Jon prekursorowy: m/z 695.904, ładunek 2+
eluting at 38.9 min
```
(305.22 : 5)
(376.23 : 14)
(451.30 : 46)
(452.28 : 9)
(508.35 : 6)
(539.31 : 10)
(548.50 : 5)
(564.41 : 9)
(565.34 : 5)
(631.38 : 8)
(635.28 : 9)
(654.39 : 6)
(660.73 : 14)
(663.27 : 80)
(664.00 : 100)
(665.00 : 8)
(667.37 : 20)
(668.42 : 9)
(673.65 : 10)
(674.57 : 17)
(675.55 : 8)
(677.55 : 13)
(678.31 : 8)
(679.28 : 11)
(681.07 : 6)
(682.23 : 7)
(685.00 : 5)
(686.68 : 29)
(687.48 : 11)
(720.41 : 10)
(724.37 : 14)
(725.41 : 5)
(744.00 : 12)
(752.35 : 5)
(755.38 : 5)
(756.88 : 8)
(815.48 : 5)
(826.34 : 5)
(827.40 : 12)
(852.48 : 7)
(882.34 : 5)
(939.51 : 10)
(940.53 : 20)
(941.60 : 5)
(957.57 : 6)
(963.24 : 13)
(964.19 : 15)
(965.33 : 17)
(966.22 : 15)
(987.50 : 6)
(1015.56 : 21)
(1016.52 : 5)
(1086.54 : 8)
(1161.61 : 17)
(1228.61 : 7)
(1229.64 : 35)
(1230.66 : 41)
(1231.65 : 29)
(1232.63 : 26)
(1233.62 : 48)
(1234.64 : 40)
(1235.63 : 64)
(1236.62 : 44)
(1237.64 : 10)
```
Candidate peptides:
  (+304.21)-FC(+57.02)LTGGK(+304.21): 90%
Elemental formula: C50[13C]14H105N11[15N]4O16S
Monoisotopic mass: 1389.7936 Da
Protein: Cytosolic 5'-nucleotidase 1B (NT5C1B, Q96P26)
Protein positions: 407-413
Measured neutral mass: 1389.793 Da
Order not shown by the fragments: C2-T4
Ions assigned: 451.30: y1; 940.53: b6; 939.51: y6; 508.35: y2; 826.34: b4; 941.60: b6 13C

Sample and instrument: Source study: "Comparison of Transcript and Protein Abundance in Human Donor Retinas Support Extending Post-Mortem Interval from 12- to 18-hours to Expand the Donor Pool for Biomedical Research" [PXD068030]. The origin of the sample is Homo sapiens. Conditions of this sample: material: retina (macular punch inferior to fovea); mixed in multiplex: post-mortem interval 12 h and 18 h, 7 donors; fraction: high pH fraction 24% acetonitrile. Enzymatic digestion was performed using trypsin. Measured on Orbitrap Eclipse (CID). The fragment scans are low resolution (about ±0.5 m/z).